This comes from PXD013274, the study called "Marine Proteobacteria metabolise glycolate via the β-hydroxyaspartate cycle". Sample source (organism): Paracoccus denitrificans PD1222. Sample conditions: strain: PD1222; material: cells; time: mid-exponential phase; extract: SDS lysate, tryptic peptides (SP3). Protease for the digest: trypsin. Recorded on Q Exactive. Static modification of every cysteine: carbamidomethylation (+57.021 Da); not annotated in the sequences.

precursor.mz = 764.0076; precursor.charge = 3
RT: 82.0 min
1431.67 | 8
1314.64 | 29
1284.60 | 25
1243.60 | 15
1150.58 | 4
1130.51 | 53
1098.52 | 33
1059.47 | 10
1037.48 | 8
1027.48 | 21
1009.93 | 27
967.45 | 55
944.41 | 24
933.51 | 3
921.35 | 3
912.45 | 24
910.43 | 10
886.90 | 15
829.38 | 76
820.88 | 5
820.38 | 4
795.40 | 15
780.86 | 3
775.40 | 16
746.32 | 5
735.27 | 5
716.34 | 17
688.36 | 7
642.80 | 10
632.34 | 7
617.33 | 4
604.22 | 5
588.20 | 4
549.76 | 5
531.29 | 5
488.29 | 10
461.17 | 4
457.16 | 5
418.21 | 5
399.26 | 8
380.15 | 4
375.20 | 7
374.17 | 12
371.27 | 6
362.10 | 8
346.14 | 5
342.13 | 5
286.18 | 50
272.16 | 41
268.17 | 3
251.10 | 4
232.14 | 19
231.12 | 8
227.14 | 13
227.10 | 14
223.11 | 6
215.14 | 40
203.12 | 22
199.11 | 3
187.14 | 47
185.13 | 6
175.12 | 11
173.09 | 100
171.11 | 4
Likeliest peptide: TAVMDDPEFWADHSAELAER (prob. 0.99)
Mods: none | Monoisotopic mass: 2289.0008 Da | Precursor error: +0.1 ppm | Bonds covered: 17 of 19 | Species: Paracoccus denitrificans | Precursor neutral mass: 2289.001 Da
Peak labels:
- y1+ +R, 175.12
- y3+ +AE, 375.20
- y4+ +L, 488.29
- y5+ +E, 617.33
- y6+ +A, 688.36
- y7+ +S, 775.40
- y8+ +H, 912.45
- y9+ +D, 1027.48
- y10+ +A, 1098.52
- y10++, 549.76
- y11+ +W, 1284.60
- y11++, 642.80
- y12+ +F, 1431.67
- y12++, 716.34
- y13++ +E, 780.86
- y14++ +P, 829.38
- y15++ +D, 886.90
- y16++ +D, 944.41
- y17++ +M, 1009.93
- y18++ +V, 1059.47
- b2+ +TA, 173.09
- b3+ +V, 272.16
- y14-H2O++, 820.38
- y14-NH3++, 820.88
- internal AV, 171.11
- internal LA, 185.13
- internal PE-CO, 199.11
- internal VM-CO, 203.12
- internal PE, 227.10
- internal VM, 231.12
- internal DPE, 342.13
- internal VMD, 346.14
- internal MDD, 362.10
- internal PEF, 374.17
- internal DDPE, 457.16
- internal PEFWAD, 746.32
Probable co-eluting peptide: TIALYGDYTLADGR, charge 2, m/z 764.89; its peaks: b2+ 215.14, y2+ 232.14, b3+ 286.18, b4+ 399.26, y4+ 418.21, y5+ 531.29, y6+ 632.34, y7+ 795.40, y8+ 910.43, y9+ 967.45, y10+ 1130.51, y11+ 1243.60, y12+ 1314.64